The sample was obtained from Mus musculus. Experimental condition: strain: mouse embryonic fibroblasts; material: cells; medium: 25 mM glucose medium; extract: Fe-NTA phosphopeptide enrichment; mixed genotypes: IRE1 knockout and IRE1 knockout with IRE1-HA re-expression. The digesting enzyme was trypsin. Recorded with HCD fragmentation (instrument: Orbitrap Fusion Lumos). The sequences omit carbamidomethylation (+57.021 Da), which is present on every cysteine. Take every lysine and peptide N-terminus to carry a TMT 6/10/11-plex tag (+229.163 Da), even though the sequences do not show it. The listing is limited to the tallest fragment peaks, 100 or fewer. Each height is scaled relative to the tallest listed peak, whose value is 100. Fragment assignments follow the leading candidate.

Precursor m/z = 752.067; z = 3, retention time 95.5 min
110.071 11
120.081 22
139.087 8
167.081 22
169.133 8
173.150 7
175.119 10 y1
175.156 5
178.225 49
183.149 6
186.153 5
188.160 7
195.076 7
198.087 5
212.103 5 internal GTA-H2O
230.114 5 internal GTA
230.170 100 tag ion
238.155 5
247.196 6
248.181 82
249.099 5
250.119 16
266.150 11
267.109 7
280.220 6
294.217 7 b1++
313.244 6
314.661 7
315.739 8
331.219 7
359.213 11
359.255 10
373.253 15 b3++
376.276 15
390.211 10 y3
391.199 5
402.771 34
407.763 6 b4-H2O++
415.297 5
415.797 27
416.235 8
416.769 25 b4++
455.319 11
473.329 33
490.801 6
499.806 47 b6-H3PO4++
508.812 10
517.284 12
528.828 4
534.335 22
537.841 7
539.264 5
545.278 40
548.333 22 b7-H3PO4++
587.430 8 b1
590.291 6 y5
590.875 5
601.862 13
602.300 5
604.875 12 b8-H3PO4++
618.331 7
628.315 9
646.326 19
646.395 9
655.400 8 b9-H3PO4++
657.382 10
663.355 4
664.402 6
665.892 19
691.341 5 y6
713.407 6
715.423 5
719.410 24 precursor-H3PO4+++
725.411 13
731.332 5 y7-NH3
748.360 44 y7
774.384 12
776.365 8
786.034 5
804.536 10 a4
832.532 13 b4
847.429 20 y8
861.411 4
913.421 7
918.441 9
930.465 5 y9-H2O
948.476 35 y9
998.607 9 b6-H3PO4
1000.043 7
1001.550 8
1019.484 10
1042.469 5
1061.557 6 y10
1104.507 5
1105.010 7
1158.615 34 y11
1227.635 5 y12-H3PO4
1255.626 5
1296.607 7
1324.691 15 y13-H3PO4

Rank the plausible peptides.
KASSPS(+79.97)PLTVGTAESQR
Probability: 99%